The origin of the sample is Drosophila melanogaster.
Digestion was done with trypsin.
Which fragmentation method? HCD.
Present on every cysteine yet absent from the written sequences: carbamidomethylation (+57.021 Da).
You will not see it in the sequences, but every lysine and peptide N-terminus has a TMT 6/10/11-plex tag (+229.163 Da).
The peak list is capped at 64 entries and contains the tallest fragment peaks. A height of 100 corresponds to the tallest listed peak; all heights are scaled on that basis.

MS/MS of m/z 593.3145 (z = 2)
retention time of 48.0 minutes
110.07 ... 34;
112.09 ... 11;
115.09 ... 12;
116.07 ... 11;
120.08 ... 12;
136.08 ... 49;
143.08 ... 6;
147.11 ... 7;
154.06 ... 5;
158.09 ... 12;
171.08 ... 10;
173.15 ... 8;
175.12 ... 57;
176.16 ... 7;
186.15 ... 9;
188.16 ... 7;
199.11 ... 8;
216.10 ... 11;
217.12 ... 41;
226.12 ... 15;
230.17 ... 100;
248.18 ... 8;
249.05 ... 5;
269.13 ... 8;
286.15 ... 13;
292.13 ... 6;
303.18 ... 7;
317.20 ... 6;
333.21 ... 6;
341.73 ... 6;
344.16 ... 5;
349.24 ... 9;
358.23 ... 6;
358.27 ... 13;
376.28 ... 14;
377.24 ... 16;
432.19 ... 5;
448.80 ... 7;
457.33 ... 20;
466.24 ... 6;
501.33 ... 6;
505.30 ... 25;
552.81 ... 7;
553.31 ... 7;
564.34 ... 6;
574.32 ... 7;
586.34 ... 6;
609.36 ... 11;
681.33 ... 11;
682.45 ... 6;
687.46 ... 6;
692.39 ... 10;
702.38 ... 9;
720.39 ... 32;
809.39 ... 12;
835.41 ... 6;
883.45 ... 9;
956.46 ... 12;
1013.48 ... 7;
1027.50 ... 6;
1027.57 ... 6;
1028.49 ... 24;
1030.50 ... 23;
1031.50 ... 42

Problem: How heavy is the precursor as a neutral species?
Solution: Take the m/z, subtract 1.00728, multiply what remains by 2, and you get 1184.614 Da.

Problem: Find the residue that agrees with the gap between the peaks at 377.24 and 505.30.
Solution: With a residue mass of 128.06, glutamine (Q) matches the gap of 128.06.

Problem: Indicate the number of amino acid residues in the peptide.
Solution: 7 residues.

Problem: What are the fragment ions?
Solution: 112.09 [imm R-NH3] | 120.08 [imm F] | 136.08 [imm Y] | 158.09 [y1-NH3+] | 175.12 [y1+] | 230.17 [whole tag] | 286.15 [y2-NH3+] | 303.18 [y2+] | 344.16 [int QSQ] | 349.24 [a1+] | 377.24 [b1+] | 466.24 [y3+] | 505.30 [b2+] | 564.34 [a3+] | 574.32 [b3-H2O+] | 681.33 [y5+] | 692.39 [a4+] | 702.38 [b4-H2O+] | 720.39 [b4+] | 809.39 [y6+] | 883.45 [b5+]

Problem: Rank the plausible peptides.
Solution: FQSQYQR
Match confidence: confident, 99%

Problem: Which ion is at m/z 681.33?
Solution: Peak at m/z 681.33, assigned y5+: the last 5 residues (SQYQR), charge 1+.

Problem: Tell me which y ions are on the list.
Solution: y1, y2, y3, y5 and y6.

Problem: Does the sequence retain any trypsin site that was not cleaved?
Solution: No, none.

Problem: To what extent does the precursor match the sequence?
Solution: Calculation gives m/z 593.3143, hence an error of +0.3 ppm.